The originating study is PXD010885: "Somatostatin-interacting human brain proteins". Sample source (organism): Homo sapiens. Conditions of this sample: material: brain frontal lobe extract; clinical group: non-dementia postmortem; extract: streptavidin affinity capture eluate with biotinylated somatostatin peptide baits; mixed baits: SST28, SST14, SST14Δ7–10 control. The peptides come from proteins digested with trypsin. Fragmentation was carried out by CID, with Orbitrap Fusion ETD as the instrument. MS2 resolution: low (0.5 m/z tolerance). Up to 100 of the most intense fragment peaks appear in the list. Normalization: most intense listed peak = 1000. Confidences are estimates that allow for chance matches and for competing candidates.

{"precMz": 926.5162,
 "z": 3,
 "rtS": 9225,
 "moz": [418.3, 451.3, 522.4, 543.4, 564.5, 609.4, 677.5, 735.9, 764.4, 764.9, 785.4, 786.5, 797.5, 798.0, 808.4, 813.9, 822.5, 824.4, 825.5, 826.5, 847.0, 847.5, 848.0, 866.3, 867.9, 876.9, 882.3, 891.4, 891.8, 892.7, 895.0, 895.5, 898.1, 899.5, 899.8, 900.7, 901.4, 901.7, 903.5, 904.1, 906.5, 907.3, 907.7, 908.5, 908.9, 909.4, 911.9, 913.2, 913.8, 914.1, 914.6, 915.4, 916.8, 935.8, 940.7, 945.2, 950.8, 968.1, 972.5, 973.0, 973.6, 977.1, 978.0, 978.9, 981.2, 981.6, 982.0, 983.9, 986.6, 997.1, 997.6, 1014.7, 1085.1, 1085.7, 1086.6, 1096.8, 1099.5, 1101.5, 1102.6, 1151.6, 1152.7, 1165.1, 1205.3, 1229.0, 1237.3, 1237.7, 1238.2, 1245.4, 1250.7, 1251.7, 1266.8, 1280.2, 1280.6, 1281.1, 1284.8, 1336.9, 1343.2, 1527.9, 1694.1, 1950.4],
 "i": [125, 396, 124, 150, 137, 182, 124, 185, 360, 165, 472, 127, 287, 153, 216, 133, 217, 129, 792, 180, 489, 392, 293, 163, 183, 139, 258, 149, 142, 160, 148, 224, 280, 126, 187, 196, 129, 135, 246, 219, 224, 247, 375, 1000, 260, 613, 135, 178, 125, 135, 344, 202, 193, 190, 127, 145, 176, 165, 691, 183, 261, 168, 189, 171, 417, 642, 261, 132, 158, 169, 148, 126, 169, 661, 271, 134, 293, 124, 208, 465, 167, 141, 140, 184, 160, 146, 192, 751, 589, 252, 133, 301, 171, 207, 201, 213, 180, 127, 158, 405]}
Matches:
#1 (itraq8)-IFGYPVGIVGNN(deam)GVLFSESAK(itraq8) - 85%
#2 (itraq8)-IFGYPVGIVGN(deam)NGVLFSESAK(itraq8) - 10%
These differ only in where the modification sits.
Chemical formula: C115[13C]14H201N29[15N]2O36
Calculated monoisotopic mass: 2776.5261 Da
Intensity explained: 37%
Backbone bonds with an ion: 13 of 20
Peaks accounted for (best match): 418.3 is b1, 451.3 is y1, 522.4 is y2, 543.4 is y7++, 609.4 is y3, 735.9 is y11++, 764.4 is y12++, 785.4 is b4, 786.5 is b4 isotope, 797.5 is b13++, 808.4 is y5-NH3, 813.9 is y13++, 825.5 is y5, 826.5 is y5 isotope, 847.0 is b14++, 899.5 is y15++, 903.5 is b15++, 968.1 is b16-H2O++, 972.5 is y6, 977.1 is b16++, 981.6 is b6, 997.1 is y17++, 1085.1 is b18++, 1085.7 is y7, 1086.6 is y7 isotope, 1151.6 is b8, 1152.7 is b8 isotope, 1250.7 is b9, 1251.7 is b9 isotope, 1527.9 is y12